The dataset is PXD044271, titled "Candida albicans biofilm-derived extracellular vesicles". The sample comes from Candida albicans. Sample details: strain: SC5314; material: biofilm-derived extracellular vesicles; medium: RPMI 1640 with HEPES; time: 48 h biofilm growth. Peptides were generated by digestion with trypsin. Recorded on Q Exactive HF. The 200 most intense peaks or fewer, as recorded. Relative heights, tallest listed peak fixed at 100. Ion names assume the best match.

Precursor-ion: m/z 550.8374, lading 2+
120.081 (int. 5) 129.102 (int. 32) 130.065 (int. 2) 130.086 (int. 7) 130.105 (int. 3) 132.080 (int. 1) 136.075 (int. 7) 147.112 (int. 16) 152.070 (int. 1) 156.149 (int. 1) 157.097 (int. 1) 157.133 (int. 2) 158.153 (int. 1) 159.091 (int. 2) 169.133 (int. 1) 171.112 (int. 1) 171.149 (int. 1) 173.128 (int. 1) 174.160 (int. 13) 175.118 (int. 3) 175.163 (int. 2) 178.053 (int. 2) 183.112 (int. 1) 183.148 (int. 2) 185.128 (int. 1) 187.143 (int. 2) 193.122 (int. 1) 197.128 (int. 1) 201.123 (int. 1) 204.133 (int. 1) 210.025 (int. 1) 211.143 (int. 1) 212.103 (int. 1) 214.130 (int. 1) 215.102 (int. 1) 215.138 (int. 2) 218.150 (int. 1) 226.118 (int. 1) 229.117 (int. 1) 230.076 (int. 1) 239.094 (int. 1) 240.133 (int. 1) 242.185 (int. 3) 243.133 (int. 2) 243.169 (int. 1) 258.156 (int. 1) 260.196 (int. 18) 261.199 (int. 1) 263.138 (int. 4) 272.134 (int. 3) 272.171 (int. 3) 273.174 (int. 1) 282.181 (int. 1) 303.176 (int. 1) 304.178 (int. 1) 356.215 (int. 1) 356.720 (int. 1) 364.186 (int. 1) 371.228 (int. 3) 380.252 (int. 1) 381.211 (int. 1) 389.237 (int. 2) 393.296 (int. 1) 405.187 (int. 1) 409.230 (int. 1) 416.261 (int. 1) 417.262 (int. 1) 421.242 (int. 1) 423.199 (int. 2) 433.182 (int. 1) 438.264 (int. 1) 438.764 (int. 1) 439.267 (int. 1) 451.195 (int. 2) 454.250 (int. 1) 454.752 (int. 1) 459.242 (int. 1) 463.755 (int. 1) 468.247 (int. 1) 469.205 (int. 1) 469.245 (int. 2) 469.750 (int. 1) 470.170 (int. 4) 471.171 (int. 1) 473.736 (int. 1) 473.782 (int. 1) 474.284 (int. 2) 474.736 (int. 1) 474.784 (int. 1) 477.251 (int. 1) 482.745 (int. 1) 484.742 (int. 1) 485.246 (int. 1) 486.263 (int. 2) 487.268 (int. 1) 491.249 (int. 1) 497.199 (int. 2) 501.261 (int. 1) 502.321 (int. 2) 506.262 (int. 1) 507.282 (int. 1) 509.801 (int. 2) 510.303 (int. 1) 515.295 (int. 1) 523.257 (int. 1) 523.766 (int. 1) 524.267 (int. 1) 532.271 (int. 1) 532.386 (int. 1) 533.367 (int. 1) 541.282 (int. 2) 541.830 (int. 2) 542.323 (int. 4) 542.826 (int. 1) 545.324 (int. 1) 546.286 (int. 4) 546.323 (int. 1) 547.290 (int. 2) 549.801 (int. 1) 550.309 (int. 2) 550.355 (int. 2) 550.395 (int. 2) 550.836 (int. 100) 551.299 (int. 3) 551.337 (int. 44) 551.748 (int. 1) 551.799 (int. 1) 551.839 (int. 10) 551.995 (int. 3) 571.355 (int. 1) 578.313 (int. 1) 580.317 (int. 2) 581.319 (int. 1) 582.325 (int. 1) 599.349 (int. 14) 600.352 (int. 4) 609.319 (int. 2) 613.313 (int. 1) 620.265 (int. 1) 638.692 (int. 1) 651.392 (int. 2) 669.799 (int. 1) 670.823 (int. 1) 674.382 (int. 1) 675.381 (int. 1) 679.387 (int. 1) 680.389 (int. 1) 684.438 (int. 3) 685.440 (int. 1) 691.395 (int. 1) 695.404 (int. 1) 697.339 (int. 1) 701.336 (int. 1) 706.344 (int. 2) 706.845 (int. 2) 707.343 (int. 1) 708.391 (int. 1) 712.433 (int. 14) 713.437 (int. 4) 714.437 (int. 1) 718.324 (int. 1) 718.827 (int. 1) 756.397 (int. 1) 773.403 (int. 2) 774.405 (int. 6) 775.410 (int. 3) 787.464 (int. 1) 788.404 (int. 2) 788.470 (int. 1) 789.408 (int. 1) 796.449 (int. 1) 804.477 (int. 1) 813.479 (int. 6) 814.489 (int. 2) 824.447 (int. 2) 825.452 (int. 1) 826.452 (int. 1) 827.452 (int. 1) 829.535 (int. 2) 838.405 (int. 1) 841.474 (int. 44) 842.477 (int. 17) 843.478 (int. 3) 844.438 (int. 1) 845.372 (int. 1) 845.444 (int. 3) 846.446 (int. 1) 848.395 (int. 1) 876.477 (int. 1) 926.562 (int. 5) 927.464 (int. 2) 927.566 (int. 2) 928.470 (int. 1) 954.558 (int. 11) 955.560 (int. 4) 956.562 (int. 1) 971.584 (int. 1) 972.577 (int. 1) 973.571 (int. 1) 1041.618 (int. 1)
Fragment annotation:
- y1-H2O, 129.102
- y1-NH3, 130.086
- y1-H2O iso1, 130.105
- y1, 147.112
- b2, 242.185
- y2-NH3, 243.169
- y2, 260.196
- y2 iso1, 261.199
- b6++, 356.720
- y3-H2O, 371.228
- y3, 389.237
- b7++, 421.242
- b4-H2O, 468.247
- b4, 486.263
- b4 iso1, 487.268
- y4, 502.321
- parent-H2O++, 541.830
- parent-NH3++, 542.323
- parent-NH3++ iso1, 542.826
- parent++, 550.836
- parent++ iso1, 551.337
- parent++ iso2, 551.839
- b5-NH3, 582.325
- b5, 599.349
- b5 iso1, 600.352
- a6, 684.438
- a6 iso1, 685.440
- b6-NH3, 695.404
- b6, 712.433
- b6 iso1, 713.437
- b6 iso2, 714.437
- a7, 813.479
- a7 iso1, 814.489
- b7-NH3, 824.447
- b7-NH3 iso1, 825.452
- b7, 841.474
- b7 iso1, 842.477
- b7 iso2, 843.478
- a8, 926.562
- a8 iso1, 927.566
- b8, 954.558
- b8 iso1, 955.560
- b8 iso2, 956.562
ID: KLDEILELK, good, 90%
Modifications: none
Matched intensity: 65%
Backbone bonds with an ion: 6 of 8
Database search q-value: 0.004
Precursor neutral mass: 1099.660 Da
Peptide ends: one end was not made by the enzyme